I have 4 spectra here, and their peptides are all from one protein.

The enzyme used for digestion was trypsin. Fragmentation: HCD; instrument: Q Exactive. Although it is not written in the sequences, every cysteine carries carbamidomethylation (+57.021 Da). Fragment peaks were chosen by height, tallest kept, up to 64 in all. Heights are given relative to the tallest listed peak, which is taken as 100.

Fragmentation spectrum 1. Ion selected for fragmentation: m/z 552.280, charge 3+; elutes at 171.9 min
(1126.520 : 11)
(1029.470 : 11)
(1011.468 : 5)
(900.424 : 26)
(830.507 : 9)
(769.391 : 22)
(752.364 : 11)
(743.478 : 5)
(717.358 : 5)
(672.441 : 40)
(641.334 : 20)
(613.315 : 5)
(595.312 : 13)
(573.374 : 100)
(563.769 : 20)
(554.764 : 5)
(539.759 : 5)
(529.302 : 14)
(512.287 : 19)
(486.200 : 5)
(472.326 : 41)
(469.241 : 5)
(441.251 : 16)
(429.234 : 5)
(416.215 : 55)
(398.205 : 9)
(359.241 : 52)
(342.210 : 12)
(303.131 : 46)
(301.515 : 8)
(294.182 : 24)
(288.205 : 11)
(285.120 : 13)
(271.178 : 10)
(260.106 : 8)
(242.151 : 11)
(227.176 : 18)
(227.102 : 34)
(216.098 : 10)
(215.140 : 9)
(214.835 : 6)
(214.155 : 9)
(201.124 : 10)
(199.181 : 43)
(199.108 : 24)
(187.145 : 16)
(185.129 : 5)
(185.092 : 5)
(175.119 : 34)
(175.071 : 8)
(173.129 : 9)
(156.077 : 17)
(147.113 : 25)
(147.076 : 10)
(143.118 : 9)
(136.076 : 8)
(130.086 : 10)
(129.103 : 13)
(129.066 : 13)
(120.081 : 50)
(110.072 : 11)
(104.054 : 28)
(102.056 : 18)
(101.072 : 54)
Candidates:
- SSQLIPEMQEAFFK	good
Fragment assignments: y1 (147.113); y2 (294.182); y3 (441.251); y4 (512.287); y5 (641.334); y6 (769.391); y7 (900.424); y8 (1029.470); y9 (1126.520); y9²⁺ (563.769); b2 (175.071); b3 (303.131); b4 (416.215); b5 (529.302); y1-H2O (129.103); y1-NH3 (130.086); y6-NH3 (752.364); y8-H2O (1011.468); y9-H2O²⁺ (554.764); b3-H2O (285.120); b4-H2O (398.205); a2 (147.076); int PEMQ (486.200); Q immonium (101.072); E immonium (102.056); M immonium (104.054); F immonium (120.081)

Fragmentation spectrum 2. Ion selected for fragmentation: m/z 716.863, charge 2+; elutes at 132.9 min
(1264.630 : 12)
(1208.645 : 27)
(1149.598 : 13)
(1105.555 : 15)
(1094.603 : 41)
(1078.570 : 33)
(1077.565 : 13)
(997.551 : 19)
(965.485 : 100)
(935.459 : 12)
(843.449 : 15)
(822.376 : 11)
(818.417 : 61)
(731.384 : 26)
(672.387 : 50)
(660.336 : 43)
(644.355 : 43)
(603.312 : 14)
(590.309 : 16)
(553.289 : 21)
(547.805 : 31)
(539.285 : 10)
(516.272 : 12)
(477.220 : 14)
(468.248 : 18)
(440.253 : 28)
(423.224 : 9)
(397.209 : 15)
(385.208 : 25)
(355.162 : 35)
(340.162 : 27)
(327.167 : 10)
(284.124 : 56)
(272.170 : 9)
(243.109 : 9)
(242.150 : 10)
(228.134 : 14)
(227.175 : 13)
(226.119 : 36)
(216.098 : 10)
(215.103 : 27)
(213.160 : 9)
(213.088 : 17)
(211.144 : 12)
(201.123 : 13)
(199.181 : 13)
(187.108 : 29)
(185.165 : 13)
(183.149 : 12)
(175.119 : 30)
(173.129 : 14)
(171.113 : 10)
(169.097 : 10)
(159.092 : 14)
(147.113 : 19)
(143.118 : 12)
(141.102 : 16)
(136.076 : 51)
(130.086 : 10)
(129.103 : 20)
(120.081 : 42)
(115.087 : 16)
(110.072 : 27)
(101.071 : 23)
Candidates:
- APDALFSSPPQFR	firm
Fragment assignments: y1 (175.119); y5 (644.355); y6 (731.384); y7 (818.417); y8 (965.485); y9 (1078.570); y10 (1149.598); y11 (1264.630); b2 (169.097); b3 (284.124); b4 (355.162); b5 (468.248); a2 (141.102); a4 (327.167); a5 (440.253); int PDAL (397.209); Q immonium (101.071); F immonium (120.081)

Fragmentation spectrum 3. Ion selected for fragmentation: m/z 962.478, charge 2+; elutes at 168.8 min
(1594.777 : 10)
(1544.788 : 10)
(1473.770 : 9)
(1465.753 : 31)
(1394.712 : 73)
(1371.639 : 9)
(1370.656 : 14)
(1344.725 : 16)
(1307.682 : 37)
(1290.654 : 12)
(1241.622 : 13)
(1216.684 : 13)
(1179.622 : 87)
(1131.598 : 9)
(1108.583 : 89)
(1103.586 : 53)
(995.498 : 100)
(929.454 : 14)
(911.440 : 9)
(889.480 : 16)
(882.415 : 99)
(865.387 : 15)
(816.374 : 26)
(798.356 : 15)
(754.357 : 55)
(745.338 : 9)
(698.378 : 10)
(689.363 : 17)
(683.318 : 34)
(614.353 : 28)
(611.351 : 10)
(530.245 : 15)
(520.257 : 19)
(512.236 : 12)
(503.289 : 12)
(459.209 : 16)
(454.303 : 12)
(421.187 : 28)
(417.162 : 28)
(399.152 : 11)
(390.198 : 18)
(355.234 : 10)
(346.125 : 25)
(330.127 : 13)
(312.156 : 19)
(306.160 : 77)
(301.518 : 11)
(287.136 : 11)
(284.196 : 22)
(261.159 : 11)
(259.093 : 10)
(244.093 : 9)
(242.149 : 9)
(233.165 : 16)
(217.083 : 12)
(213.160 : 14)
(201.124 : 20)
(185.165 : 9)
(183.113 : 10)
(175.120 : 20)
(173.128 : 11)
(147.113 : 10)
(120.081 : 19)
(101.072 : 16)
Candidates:
- LSEEASQALIQAYVDMR	firm
Fragment assignments: y1 (175.120); y2 (306.160); y3 (421.187); y4 (520.257); y5 (683.318); y6 (754.357); y7 (882.415); y8 (995.498); y9 (1108.583); y10 (1179.622); y11 (1307.682); y12 (1394.712); y13 (1465.753); b2 (201.124); b4 (459.209); b5 (530.245); b7 (745.338); b8 (816.374); b9 (929.454); y7-NH3 (865.387); y11-NH3 (1290.654); b2-H2O (183.113); b3-H2O (312.156); b5-H2O (512.236); b9-H2O (911.440); a2 (173.128); int SE (217.083); int IQ (242.149); int EE (259.093); int ASQ (287.136); int SEE (346.125); int LIQ (355.234); int SEEA (417.162); Q immonium (101.072)

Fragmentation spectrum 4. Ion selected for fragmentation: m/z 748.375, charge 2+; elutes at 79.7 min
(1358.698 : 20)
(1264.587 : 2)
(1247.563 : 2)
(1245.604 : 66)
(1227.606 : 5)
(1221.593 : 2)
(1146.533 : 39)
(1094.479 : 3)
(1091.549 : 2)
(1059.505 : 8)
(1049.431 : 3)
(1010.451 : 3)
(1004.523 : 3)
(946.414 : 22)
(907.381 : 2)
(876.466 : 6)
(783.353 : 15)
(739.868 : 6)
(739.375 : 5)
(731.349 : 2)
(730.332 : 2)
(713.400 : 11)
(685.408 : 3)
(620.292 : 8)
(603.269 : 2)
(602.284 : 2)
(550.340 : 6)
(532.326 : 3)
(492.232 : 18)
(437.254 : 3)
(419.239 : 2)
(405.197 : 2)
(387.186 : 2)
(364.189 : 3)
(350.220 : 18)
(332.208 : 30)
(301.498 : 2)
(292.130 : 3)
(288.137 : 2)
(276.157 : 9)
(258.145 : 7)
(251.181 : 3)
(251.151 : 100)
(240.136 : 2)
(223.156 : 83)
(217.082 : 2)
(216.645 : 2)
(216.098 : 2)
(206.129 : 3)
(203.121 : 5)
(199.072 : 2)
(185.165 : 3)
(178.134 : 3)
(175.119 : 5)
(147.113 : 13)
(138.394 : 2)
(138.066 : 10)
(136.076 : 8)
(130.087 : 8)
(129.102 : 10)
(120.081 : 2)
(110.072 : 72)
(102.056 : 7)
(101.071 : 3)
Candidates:
- HLVSLYYQSEEK	firm
Fragment assignments: y1 (147.113); y2 (276.157); y3 (405.197); y4 (492.232); y5 (620.292); y6 (783.353); y7 (946.414); y8 (1059.505); y9 (1146.533); y10 (1245.604); y11 (1358.698); b2 (251.151); b3 (350.220); b4 (437.254); b5 (550.340); b6 (713.400); b7 (876.466); b8 (1004.523); b9 (1091.549); y1-H2O (129.102); y1-NH3 (130.087); y2-H2O (258.145); y3-H2O (387.186); y5-H2O (602.284); y5-NH3 (603.269); y10-H2O (1227.606); b3-H2O (332.208); b4-H2O (419.239); b5-H2O (532.326); a2 (223.156); a6 (685.408); precursor-H2O²⁺ (739.375); precursor-NH3²⁺ (739.868); int SE-H2O (199.072); int QS (216.098); int SE (217.082); int YQ (292.130); int SLY (364.189); Q immonium (101.071); E immonium (102.056); H immonium (110.072); Y immonium (136.076)

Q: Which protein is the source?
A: DNA replication licensing factor MCM4 (MCM4, E1C2U4, Gallus gallus).

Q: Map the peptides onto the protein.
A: APDALFSSPPQFR (61-73), SSQLIPEMQEAFFK (288-301), HLVSLYYQSEEK (661-672), LSEEASQALIQAYVDMR (698-714).

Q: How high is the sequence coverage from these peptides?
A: 56 of the 859 residues, or 7%.